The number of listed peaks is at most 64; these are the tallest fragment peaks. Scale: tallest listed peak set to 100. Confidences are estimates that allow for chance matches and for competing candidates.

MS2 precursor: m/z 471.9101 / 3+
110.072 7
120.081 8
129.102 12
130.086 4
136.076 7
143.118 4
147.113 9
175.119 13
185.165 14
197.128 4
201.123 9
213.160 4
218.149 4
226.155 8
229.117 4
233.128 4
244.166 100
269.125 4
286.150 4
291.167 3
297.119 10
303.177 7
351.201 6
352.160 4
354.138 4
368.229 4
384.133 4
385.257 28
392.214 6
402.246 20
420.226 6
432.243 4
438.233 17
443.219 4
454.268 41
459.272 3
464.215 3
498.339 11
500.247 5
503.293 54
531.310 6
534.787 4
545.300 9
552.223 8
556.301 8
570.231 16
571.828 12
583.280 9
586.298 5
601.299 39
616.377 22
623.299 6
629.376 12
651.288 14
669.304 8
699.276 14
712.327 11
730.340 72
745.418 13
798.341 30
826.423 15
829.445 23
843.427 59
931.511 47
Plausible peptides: {"VDMHSVEITVQR": "99%"}
Mass error: +0.2 ppm
Intensity explained: 29%
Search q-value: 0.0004
Protein: Acyl-[acyl-carrier-protein] desaturase (PPAR00522_LOCUS7100, A0A7S0UXQ4)
Order not shown by the fragments: V1-M3
Peak identities: 110.072: imm. H; 175.119: y1; 286.150: y2-NH3; 303.177: y2; 384.133: internal-DMH; 402.246: y3; 503.293: y4; 534.787: y9 2+; 552.223: b5-H2O; 570.231: b5; 616.377: y5; 651.288: b6-H2O; 669.304: b6; 745.418: y6; 798.341: b7; 931.511: y8

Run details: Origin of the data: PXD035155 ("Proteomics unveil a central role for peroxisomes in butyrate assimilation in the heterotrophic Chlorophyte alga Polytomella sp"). The sample comes from Polytomella sp. SAG 198.80. The proteins underwent trypsin digestion. Instrument = Q Exactive HF.